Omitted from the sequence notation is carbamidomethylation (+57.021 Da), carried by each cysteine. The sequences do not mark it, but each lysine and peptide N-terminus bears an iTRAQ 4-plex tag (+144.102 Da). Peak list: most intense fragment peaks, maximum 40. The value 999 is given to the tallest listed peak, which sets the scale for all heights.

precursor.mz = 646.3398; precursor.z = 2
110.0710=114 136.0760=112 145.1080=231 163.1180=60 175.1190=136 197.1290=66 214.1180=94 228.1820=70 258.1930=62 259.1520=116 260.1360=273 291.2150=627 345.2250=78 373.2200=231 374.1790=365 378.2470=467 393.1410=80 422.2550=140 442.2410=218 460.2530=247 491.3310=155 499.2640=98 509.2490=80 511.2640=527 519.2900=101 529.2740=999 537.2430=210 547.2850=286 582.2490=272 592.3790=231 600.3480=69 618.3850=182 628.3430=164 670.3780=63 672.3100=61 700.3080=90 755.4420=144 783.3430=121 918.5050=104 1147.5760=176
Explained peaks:
| m/z | ion |
|---|---|
| 136.0760 | Y immonium |
| 145.1080 | whole tag |
| 259.1520 | b1 |
| 291.2150 | y1 |
| 374.1790 | b2 |
| 378.2470 | y2 |
| 491.3310 | y3 |
| 509.2490 | a3 |
| 537.2430 | b3 |
| 592.3790 | y4 |
| 672.3100 | a4 |
| 700.3080 | b4 |
| 755.4420 | y5 |
| 783.3430 | b5-H2O |
| 918.5050 | y6 |
What it could be:
  NDYYTISK (confidence 99%)
Mods: only the fixed ones
Calculated mass: 1290.6700 Da
Precursor error: -3.8 ppm
Bond coverage: 7 of 7
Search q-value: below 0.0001
Protein: Dynein, axonemal, heavy chain 6 (Dnah6, E9Q0B6)
Observed mass: 1290.665 Da

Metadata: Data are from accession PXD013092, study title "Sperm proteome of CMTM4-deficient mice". In terms of species, the sample is from Mus musculus. Experimental condition: material: sperm; itraq mix: Cmtm4 knockout and wild type. Cleavage enzyme: trypsin. Run on Q Exactive.